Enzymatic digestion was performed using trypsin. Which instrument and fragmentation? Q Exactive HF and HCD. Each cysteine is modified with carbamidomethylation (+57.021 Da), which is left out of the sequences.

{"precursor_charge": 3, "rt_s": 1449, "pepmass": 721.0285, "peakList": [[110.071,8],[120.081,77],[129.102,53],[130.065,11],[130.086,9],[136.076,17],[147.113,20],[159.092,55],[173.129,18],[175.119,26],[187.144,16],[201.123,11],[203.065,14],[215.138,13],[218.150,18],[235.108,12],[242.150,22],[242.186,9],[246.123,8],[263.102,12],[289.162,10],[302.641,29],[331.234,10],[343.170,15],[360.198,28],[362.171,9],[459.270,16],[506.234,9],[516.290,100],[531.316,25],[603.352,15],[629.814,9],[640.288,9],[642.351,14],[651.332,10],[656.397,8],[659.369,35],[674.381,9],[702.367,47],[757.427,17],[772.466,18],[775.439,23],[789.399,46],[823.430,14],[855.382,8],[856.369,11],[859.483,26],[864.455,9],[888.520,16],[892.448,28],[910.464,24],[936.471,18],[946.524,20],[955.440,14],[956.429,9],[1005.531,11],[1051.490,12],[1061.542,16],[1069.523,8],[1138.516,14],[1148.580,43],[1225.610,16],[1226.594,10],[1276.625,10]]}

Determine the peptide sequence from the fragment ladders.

Precursor neutral mass is 2160.064 Da (m/z 721.0285, charge state 3+).

Stepping through the y ions from the C-terminus, beginning from water plus a proton (19.018):
y1 175.119: +156.101 = R
y2 289.162: +114.043 = N
y3 360.198: +71.036 = A
y4 459.270: +99.072 = V
y5 516.290: +57.020 = G
y6 702.367: +186.077 = W
y7 789.399: +87.032 = S
y8 936.471: +147.072 = F
y9 1051.490: +115.019 = D
y10 1138.516: +87.026 = S
Final y -> MH+: 1022.55 = an unresolved gap

b ions in order from the N-terminus, measured from a proton (1.007):
b2 215.138: +214.131 = a gap (could be L/I + T, in either order)
b? 823.430: +608.292 = an unresolved gap
b? 910.464: +87.034 = S
b? 1225.610: +315.146 = an unresolved gap

Joining the ladders at b 910.464 and y 1138.516: 113.10 = L/I

Sequence with mass gaps: <gap 214.131><gap 608.292>SLSDFSWGVANR. L is written for L/I.

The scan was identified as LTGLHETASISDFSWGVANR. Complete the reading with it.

LT accounts for the 214.131 gap (calc. 214.132).
GLHETA accounts for the 608.292 gap (calc. 608.292).
The whole peptide comes to 2160.060 Da, against 2160.064 measured.

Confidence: 99%
Annotated peaks: 175.119 is y1, 289.162 is y2, 360.198 is y3, 459.270 is y4, 516.290 is y5, 702.367 is y6, 789.399 is y7, 936.471 is y8, 1051.490 is y9, 1138.516 is y10, 215.138 is b2, 823.430 is b8, 910.464 is b9, 1225.610 is b12, 343.170 is y3-NH3, 892.448 is b9-H2O, 1005.531 is b10-H2O, 187.144 is a2, 173.129 is internal SI-CO, 201.123 is internal SI, 203.065 is internal SD, 235.108 is internal FS, 263.102 is internal DF, 110.071 is imm. H, 120.081 is imm. F, 159.092 is imm. W